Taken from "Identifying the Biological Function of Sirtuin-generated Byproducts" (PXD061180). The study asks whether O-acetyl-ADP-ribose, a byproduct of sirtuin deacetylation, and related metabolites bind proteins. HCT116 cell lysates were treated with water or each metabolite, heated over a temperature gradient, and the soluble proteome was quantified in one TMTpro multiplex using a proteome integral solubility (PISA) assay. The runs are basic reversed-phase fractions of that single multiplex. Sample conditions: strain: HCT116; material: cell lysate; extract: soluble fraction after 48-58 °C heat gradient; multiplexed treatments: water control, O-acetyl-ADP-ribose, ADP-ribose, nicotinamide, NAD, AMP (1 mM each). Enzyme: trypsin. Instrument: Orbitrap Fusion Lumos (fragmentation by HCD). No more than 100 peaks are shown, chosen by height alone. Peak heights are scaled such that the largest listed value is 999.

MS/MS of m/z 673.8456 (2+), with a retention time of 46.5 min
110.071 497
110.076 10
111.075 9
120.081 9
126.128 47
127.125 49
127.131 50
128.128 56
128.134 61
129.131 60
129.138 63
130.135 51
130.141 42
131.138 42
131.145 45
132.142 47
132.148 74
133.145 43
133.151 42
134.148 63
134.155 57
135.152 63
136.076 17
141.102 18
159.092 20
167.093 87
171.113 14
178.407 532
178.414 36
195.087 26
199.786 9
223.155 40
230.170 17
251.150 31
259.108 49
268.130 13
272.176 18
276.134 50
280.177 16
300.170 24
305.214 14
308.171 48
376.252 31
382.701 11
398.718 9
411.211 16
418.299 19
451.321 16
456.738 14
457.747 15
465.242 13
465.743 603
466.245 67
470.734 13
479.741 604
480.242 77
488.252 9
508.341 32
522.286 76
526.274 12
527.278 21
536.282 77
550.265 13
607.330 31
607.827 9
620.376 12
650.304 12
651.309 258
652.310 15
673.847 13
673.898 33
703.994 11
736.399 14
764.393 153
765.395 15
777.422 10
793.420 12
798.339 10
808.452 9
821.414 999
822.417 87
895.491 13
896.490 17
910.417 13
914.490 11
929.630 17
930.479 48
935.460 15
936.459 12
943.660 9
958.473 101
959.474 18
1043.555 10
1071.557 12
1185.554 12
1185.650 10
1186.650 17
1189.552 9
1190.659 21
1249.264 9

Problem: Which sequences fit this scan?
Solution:
* (tmtpro)-AC(cam)DLGHIWA, near certain, 99%

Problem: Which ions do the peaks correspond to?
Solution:
ion	m/z
y2+	276.134
y4+	526.274
b1+	376.252
b2+	536.282
b3+	651.309
b4+	764.393
b5+	821.414
b6+	958.473
b6++	479.741
b7+	1071.557
b6-H2O++	470.734
b7-H2O++	527.278
a4+	736.399
a5+	793.420
a6+	930.479
precursor++	673.847
int. GH-CO	167.093
int. LG	171.113
int. GH	195.087
int. HI-CO	223.155
int. HI	251.150
int. IW-CO	272.176
int. IW	300.170
int. LGH	308.171
immonium H	110.071
immonium W	159.092
intact tag	305.214
tag reporter	126.128
tag reporter	127.125
tag reporter	127.131
tag reporter	128.128
tag reporter	128.134
tag reporter	129.131
tag reporter	129.138
tag reporter	130.135
tag reporter	130.141
tag reporter	131.138
tag reporter	131.145
tag reporter	132.142
tag reporter	132.148
tag reporter	133.145
tag reporter	133.151
tag reporter	134.148
tag reporter	134.155
tag reporter	135.152
immonium H 13C	111.075
b6++ 13C	480.242
b3+ 13C	652.310
b4+ 13C	765.395
b5+ 13C	822.417
b6+ 13C	959.474

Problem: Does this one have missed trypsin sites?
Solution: Zero missed sites.

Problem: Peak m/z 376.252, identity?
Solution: m/z 376.252 = b1+; the first residue (A), charge 1+.

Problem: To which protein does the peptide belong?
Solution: Cytochrome c oxidase assembly factor 7 (COA7, Q96BR5), residues 178 to 186.